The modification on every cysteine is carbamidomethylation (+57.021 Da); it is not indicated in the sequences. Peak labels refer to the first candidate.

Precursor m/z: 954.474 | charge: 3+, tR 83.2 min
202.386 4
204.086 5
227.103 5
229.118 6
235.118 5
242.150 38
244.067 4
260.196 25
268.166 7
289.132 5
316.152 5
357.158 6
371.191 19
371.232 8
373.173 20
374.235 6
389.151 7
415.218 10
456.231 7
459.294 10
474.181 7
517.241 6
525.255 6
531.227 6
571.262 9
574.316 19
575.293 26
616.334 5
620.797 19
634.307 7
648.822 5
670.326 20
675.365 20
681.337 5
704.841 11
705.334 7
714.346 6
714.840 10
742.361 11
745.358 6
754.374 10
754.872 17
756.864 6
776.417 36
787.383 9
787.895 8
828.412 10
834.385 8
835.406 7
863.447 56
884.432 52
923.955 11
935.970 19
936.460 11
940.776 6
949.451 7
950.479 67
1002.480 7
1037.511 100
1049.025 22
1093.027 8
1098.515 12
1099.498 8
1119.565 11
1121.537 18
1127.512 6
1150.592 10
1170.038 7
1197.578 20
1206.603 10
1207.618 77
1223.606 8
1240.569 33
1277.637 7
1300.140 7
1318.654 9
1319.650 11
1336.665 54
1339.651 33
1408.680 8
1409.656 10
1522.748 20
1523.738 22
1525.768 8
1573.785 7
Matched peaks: y2 +LK (260.196), y4 +AQ (459.294), y5 +D (574.316), y6 +T (675.365), y7 +T (776.417), y8 +S (863.447), y9 +S (950.479), y10 +S (1037.511), y11 +L (1150.592), y12 +G (1207.618), y13 +E (1336.665), y15 +SV (1522.748), b2 +(carb)-VV (242.150), b3 +E (371.191), b4 +C (531.227), b7 +KPQ (884.432), b9++ +PC (571.262), b10 +V (1240.569), b10++ (620.797), b11 +V (1339.651), b11++ (670.326), b13 +SV (1525.768), y3-NH3 (371.232), y13-H2O (1318.654), y13-NH3 (1319.650), y21-H2O++ (1093.027), b12-H2O (1408.680), b12-NH3 (1409.656), b12-H2O++ (704.841), b12-NH3++ (705.334), b13-H2O++ (754.374), b13-NH3++ (754.872), int VE (229.118), int CK (289.132), int SVE (316.152), int PCV (357.158), int SVEG (373.173), int VEC (389.151), int VSVE (415.218), int PCVV (456.231), int VECK (517.241), int PQPCVV (681.337)
Ranking: {"(carb)-VVECKPQPCVVSVEGLSSSTTDAQLK": 0.99}
Modified residues: carbamylation on the N-terminus | Calculated monoisotopic mass: 2860.3947 Da | Observed mass: 2860.400 Da | Order taken from the database: V1-V2, K5-Q7, P8-C9, S12-V13, A23-Q24, L25-K26

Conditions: The sample originates from Homo sapiens. Sample details: strain: U2OS; treatment: untreated; time: 0 h; extract: His10-SUMO-2 conjugate purification (denaturing). Proteins were digested with trypsin. The peptide ions were fragmented by HCD.